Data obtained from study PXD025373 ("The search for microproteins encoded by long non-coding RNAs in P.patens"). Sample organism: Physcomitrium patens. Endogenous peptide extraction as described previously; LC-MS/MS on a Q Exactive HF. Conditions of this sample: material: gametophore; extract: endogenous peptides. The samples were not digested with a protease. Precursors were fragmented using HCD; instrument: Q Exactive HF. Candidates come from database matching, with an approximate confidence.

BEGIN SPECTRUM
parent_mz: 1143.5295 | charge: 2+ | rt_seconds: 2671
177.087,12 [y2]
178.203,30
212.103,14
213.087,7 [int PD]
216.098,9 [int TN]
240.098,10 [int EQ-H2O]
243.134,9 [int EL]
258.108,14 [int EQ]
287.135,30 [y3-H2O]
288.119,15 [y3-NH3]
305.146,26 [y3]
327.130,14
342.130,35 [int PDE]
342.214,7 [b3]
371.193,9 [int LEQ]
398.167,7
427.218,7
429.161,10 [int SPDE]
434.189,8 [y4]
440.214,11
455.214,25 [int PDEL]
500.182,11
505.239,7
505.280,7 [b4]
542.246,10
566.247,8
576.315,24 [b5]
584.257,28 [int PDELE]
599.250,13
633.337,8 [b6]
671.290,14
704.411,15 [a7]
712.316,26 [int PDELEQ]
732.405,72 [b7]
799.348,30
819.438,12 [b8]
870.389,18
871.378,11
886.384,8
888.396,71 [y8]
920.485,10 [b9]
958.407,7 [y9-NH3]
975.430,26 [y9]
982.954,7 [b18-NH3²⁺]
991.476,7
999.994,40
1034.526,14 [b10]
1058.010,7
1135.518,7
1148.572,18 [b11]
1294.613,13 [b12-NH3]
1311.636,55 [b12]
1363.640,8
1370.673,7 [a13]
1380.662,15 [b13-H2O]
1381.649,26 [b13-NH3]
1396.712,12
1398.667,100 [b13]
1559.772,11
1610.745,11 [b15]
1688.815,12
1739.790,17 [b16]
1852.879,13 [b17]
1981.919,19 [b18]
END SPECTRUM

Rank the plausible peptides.
KVNYAGVSTNNYSPDELEQSA
Est. probability: 0.99

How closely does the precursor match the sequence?
A theoretical m/z of 1143.5297 puts the error at -0.1 ppm.